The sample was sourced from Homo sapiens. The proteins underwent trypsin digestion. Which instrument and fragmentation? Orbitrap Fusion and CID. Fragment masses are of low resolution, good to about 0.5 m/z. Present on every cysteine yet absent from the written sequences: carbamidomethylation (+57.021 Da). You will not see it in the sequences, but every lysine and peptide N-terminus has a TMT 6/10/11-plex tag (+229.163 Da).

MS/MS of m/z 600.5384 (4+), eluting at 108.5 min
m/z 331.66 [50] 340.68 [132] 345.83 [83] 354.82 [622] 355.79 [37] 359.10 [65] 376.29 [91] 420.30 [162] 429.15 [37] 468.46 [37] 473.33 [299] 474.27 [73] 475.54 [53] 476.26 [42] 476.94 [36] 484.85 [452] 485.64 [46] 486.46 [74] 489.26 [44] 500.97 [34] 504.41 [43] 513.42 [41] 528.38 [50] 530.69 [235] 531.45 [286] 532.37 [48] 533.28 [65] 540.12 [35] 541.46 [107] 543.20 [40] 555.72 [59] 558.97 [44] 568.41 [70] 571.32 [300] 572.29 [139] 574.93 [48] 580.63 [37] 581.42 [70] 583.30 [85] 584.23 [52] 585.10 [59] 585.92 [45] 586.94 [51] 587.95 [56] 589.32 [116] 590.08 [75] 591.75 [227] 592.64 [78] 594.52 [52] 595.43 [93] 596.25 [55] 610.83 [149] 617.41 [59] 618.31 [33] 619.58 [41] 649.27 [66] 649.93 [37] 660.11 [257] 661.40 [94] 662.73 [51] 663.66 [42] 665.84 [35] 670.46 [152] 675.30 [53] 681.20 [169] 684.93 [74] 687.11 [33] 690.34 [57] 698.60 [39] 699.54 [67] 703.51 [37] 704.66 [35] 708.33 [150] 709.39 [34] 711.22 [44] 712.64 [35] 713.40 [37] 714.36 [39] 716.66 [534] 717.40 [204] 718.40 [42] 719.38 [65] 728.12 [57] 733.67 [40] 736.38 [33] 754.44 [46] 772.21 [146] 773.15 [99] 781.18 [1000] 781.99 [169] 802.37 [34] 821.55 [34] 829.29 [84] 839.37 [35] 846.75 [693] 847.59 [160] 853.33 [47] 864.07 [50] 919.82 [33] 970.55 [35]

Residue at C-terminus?
Arginine, symbol R.

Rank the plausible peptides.
EPDHMELEEDRAGQLNMR
Reliability: firm
Other possibilities: none

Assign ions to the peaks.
{"b4^2+": 354.82, "y3": 420.30, "y8^2+": 473.33, "b6^2+": 484.85, "y9^2+": 530.69, "y4": 533.28, "b7^2+": 541.46, "b3": 571.32, "b3 isotope": 572.29, "y10^2+": 595.43, "y11^2+": 660.11, "y5": 661.40, "b9^2+": 670.46, "y17^3+": 681.20, "b4": 708.33, "b4 isotope": 709.39, "y12^2+": 716.66, "y13^2+": 781.18, "b5": 839.37, "y14^2+": 846.75}